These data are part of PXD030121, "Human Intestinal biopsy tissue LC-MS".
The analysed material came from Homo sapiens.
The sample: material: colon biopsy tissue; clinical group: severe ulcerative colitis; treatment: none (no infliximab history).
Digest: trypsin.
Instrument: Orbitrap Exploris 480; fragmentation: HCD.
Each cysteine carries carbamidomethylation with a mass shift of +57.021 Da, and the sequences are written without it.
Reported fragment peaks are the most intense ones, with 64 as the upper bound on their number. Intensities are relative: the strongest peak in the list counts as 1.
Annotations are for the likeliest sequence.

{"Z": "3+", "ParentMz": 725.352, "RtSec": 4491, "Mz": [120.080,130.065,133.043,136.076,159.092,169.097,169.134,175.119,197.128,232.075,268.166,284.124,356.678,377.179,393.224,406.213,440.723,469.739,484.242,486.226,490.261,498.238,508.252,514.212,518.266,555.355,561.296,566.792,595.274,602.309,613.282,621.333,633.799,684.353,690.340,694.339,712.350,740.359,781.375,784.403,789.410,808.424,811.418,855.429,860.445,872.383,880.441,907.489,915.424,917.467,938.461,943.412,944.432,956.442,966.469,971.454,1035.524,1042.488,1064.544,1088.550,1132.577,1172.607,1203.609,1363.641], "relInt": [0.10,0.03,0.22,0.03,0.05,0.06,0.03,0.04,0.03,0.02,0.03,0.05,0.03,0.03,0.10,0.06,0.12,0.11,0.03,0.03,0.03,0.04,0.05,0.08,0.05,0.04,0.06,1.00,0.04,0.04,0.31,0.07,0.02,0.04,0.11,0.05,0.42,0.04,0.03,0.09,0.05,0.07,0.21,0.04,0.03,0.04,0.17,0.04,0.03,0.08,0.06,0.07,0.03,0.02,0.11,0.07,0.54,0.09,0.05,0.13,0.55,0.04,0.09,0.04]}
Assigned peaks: 175.119 -> y1 +R; 393.224 -> y3 +FA; 508.252 -> y4 +D; 621.333 -> y5 +I; 784.403 -> y6 +Y; 855.429 -> y7 +A; 938.461 -> y8 +T(-h2o); 469.739 -> y8 2+; 1035.524 -> y9 +P; 518.266 -> y9 2+; 1132.577 -> y10 +P; 566.792 -> y10 2+; 1203.609 -> y11 +A; 602.309 -> y11 2+; 1363.641 -> y12 +C; 197.128 -> b2 +VP; 268.166 -> b3 +A; 484.242 -> b5 +DT; 613.282 -> b6 +E; 712.350 -> b7 +V; 811.418 -> b8 +V; 971.454 -> b9 +C; 1042.488 -> b10 +A; 595.274 -> b6-H2O; 694.339 -> b7-H2O; 169.134 -> a2; 684.353 -> a7; 169.097 -> int PA; 232.075 -> int CA; 284.124 -> int PAD; 514.212 -> int PADTE; 120.080 -> immonium F; 133.043 -> immonium C(cam); 136.076 -> immonium Y
Top hit: VPADTEVVCAPPT(-h2o)AYIDFAR (very likely, 90%)
Modified residues: dehydration on T13
Theoretical neutral mass: 2173.0514 Da
Intensity explained: 74%
Backbone bonds with an ion: 16 of 19
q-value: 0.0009
From protein: Triosephosphate isomerase (TPI1, P60174)
Residues: 34-53
Order not fixed by the main ion series: V1-P2, D4-T5, F18-A19